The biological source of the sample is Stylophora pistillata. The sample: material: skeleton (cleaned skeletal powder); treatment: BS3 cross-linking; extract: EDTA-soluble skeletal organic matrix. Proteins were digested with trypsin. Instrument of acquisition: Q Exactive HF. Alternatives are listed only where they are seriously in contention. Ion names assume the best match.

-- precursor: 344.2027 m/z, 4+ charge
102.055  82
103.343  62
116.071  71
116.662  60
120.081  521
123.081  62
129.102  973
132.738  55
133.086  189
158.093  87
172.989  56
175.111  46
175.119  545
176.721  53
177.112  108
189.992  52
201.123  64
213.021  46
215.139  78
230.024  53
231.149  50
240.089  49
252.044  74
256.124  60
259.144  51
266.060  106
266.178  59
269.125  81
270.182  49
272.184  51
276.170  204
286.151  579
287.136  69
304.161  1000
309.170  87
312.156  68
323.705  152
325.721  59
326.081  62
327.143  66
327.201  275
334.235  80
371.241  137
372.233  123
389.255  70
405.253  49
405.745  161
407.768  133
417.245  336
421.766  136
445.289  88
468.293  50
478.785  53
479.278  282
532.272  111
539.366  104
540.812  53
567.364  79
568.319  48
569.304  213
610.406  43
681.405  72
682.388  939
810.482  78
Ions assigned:
y1 +R: 175.119
y2 +E: 304.161
y3 +L: 417.245
y4 +D: 532.272
b2 +FK: 276.170
b3 +L: 389.255
b5^2 +TR: 323.705
b6^2 +P: 372.233
b7^2 +V: 421.766
b8^2 +D: 479.278
y1-17: 158.093
y2-18: 286.151
y2-17: 287.136
y9-18^2: 540.812
b2-17: 259.144
b3-18: 371.241
int. LT: 215.139
int. PVD: 312.156
int. LTRP: 468.293
Imm-E: 102.055
Imm-F: 120.081
Proposed sequence: FKLTRPVDLER [0.99]
Modified residues: none; Formula: C62H104N18O17; Mass error: -0.7 ppm; Protein's organism: Stylophora pistillata; Measured neutral mass: 1372.782 Da; Termini: one end was not made by the enzyme